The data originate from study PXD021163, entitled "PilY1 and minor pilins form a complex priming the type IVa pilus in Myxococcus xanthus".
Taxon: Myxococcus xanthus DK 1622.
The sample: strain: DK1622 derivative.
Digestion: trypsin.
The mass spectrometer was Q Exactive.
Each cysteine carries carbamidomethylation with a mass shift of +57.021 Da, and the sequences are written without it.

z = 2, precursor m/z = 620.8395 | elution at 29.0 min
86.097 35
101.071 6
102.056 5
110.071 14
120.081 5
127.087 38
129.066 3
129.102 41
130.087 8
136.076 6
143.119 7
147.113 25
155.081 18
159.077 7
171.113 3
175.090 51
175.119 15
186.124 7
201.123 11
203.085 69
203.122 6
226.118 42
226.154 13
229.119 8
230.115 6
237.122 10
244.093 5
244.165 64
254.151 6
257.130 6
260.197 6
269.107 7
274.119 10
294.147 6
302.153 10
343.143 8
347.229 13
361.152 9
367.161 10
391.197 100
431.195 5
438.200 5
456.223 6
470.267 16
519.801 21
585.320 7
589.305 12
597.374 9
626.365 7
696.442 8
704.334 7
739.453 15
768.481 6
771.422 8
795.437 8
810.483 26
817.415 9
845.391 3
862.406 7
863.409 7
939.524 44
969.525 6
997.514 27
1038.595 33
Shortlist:
1) AMVEALRPEPK [near certain]
Modified residues: none | Chemical formula: C54H93N15O16S | Precursor mass error: -0.1 ppm | Share of listed intensity explained: 52% | Backbone bonds with an ion: 9 of 10 | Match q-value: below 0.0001 | From protein: UDP-glucose 4-epimerase (MXAN_1947, Q1DAY8) | Observed mass: 1239.664 Da | Order not fixed by the main ion series: P8-E9
Fragment matches:
86.097 35 imm. L/I
101.071 6 ?
102.056 5 imm. E
110.071 14 ?
120.081 5 ?
127.087 38 ?
129.066 3 ?
129.102 41 y1-18
130.087 8 y1-17
136.076 6 ?
143.119 7 ?
147.113 25 y1
155.081 18 ?
159.077 7 ?
171.113 3 ?
175.090 51 a2
175.119 15 ?
186.124 7 ?
201.123 11 int. VE-28
203.085 69 b2
203.122 6 ?
226.118 42 ?
226.154 13 y2-18
229.119 8 int. VE
230.115 6 ?
237.122 10 ?
244.093 5 ?
244.165 64 y2
254.151 6 ?
257.130 6 ?
260.197 6 ?
269.107 7 ?
274.119 10 ?
294.147 6 ?
302.153 10 b3
343.143 8 ?
347.229 13 ?
361.152 9 ?
367.161 10 ?
391.197 100 ?
431.195 5 b4
438.200 5 ?
456.223 6 ?
470.267 16 ?
519.801 21 y9^2
585.320 7 y10^2
589.305 12 ?
597.374 9 ?
626.365 7 y5
696.442 8 ?
704.334 7 ?
739.453 15 y6
768.481 6 ?
771.422 8 b7
795.437 8 ?
810.483 26 y7
817.415 9 ?
845.391 3 ?
862.406 7 ?
863.409 7 ?
939.524 44 y8
969.525 6 ?
997.514 27 b9
1038.595 33 y9